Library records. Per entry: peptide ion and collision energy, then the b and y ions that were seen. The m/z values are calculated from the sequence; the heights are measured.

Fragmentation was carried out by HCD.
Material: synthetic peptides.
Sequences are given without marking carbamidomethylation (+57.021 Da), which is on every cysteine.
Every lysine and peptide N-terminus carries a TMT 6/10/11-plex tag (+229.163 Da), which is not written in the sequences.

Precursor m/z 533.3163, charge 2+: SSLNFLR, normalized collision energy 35
175.119 -> 100.0 [y1]
288.203 -> 6.0 [y2]
317.202 -> 10.0 [b1]
404.234 -> 19.0 [b2]
435.271 -> 9.0 [y3]
517.318 -> 25.0 [b3]
549.314 -> 5.0 [y4]
631.361 -> 82.0 [b4]
662.398 -> 4.0 [y5]
749.430 -> 12.0 [y6]
778.430 -> 58.0 [b5]
891.514 -> 19.0 [b6]

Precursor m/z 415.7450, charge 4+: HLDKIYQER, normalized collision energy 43
175.119 -> 35.0 [y1]
184.118 -> 15.0 [b1^2]
240.660 -> 4.0 [b2^2]
298.174 -> 52.0 [b3^2]
304.162 -> 9.0 [y2]
318.204 -> 4.0 [b4^3]
367.229 -> 100.0 [b1]
432.220 -> 19.0 [y3]
476.803 -> 23.0 [b4^2]
480.313 -> 8.0 [b2]
533.316 -> 7.0 [y6^2]
590.830 -> 3.0 [y7^2]
595.283 -> 16.0 [y4]
595.340 -> 14.0 [b3]
708.367 -> 4.0 [y5]

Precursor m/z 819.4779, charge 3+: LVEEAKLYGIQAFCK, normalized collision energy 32
343.254 -> 77.0 [b1]
376.276 -> 65.0 [y1]
442.323 -> 30.0 [b2]
536.306 -> 37.0 [y2]
564.855 -> 48.0 [b6^2]
621.397 -> 100.0 [b7^2]
683.375 -> 46.0 [y3]
700.408 -> 17.0 [b4]
702.929 -> 97.0 [b8^2]
731.440 -> 76.0 [b9^2]
754.412 -> 68.0 [y4]
787.982 -> 93.0 [b10^2]
852.011 -> 98.0 [b11^2]
879.013 -> 48.0 [y11^2]
882.471 -> 42.0 [y5]
887.529 -> 42.0 [b12^2]
943.534 -> 16.0 [y12^2]
961.064 -> 23.0 [b13^2]
995.555 -> 18.0 [y6]
1008.055 -> 26.0 [y13^2]
1041.079 -> 20.0 [b14^2]
1052.576 -> 45.0 [y7]
1057.590 -> 47.0 [y14^2]
1215.639 -> 22.0 [y8]